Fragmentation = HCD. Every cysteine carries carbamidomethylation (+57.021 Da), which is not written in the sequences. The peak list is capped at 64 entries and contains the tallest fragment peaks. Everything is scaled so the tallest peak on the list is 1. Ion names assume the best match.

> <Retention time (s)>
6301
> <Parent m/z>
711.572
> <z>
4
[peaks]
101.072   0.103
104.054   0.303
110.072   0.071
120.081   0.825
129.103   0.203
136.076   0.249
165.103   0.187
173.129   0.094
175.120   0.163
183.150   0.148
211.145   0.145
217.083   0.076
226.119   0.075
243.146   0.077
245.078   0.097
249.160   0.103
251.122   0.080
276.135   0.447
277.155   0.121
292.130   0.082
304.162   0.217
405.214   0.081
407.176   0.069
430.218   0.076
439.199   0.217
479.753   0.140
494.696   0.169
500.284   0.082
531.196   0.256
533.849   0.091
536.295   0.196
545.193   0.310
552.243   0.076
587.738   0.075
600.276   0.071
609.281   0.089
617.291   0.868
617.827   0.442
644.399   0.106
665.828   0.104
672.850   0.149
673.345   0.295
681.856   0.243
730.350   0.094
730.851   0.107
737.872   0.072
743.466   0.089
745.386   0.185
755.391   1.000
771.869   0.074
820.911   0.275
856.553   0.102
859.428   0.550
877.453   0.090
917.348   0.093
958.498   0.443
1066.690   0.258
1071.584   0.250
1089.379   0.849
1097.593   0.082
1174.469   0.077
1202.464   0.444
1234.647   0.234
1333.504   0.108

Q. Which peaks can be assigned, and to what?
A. [(175.12, "y1+"), (304.16, "y2+"), (617.29, "y5+"), (745.39, "y6+"), (859.43, "y7+"), (430.22, "y7++"), (958.50, "y8+"), (479.75, "y8++"), (1071.58, "y9+"), (536.30, "y9++"), (1234.65, "y10+"), (617.83, "y10++"), (681.86, "y11++"), (755.39, "y12++"), (820.91, "y13++"), (877.45, "y14++"), (672.85, "y11-H2O++"), (673.35, "y11-NH3++"), (217.08, "int(SE)"), (243.15, "int(NK)"), (249.16, "int(YL-CO)"), (276.14, "int(FQ)"), (277.16, "int(YL)"), (292.13, "int(QY)"), (405.21, "int(QYL)"), (407.18, "int(MFQ)"), (439.20, "int(FQY)"), (101.07, "Imm-Q"), (104.05, "Imm-M"), (110.07, "Imm-H"), (120.08, "Imm-F"), (136.08, "Imm-Y")]

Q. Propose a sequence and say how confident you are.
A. EGLHCDFACLMFQYLVNKPSEER (high)

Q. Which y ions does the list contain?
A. y1, y2, y5, y6, y7, y8, y9, y10, y11, y12, y13 and y14.

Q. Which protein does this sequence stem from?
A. Ribonucleoside-diphosphate reductase subunit M2 B (RRM2B, Q7LG56), residues 228 to 250.